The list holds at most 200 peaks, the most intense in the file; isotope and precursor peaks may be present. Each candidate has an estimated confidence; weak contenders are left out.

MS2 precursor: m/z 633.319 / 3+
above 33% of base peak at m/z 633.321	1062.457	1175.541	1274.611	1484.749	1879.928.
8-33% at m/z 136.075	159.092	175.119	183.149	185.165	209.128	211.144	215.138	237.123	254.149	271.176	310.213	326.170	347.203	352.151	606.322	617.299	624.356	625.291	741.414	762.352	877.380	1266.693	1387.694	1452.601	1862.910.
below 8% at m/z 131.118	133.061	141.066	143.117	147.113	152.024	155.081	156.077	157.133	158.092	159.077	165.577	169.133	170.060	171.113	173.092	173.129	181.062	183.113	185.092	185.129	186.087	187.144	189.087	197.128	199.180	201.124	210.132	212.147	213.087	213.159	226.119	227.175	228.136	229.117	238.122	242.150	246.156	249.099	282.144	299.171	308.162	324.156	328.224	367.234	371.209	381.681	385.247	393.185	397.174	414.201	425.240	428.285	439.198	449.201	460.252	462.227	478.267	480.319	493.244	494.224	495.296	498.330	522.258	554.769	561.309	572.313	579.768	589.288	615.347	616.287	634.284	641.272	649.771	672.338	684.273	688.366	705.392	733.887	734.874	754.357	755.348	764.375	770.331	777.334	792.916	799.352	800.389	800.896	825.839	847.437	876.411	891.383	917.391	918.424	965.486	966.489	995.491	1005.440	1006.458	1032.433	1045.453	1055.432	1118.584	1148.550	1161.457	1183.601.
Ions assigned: 175.12 = y1, 246.16 = y2, 347.20 = y3, 462.23 = y4, 625.29 = y5, 762.35 = y6, 381.68 = y6^2, 877.38 = y7, 439.20 = y7^2, 1005.44 = y8, 1062.46 = y9, 1175.54 = y10, 1274.61 = y11, 1387.69 = y12, 1484.75 = y13, 800.39 = y14^2, 186.09 = b1, 299.17 = b2, 414.20 = b3, 282.14 = b2-17, 397.17 = b3-17, 493.24 = b4-18, 494.22 = b4-17, 606.32 = b5-18, 705.39 = b6-18, 1118.58 = b10-18, 158.09 = a1, 271.18 = a2, 633.32 = p^3, 143.12 = internal-IG-28, 155.08 = internal-TA-18, 171.11 = internal-IG, 173.09 = internal-TA, 183.15 = internal-PL-28, 185.09 = internal-DP-28, 185.17 = internal-LV-28, 201.12 = internal-LD-28, 211.14 = internal-PL, 213.09 = internal-DP, 213.16 = internal-LV, 229.12 = internal-LD, 310.21 = internal-PLV, 326.17 = internal-LDP, 425.24 = internal-DPLV, 480.32 = internal-PLVIG, 136.08 = imm. Y, 212.15 = internal-PL+i, 800.90 = y14^2+i
Assignment: [+57.0215]-QLDPLVIGQDHYDTAR
Reliability: favoured, 75%
Runners-up: n/a
Measured neutral mass: 1896.935 Da

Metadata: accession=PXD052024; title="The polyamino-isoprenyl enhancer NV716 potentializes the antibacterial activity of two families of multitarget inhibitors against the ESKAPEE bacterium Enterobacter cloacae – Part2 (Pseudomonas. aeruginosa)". The sample was prepared from Pseudomonas aeruginosa BWHPSA046. Sample conditions: strain: PAO1; material: total cell lysate; extract: streptavidin enrichment of desthiobiotin-clicked proteins. Enzyme: trypsin. Which instrument? Q Exactive Plus. Peaks come from MaxQuant's processed lists, in which most multiply charged fragments are given as 1+.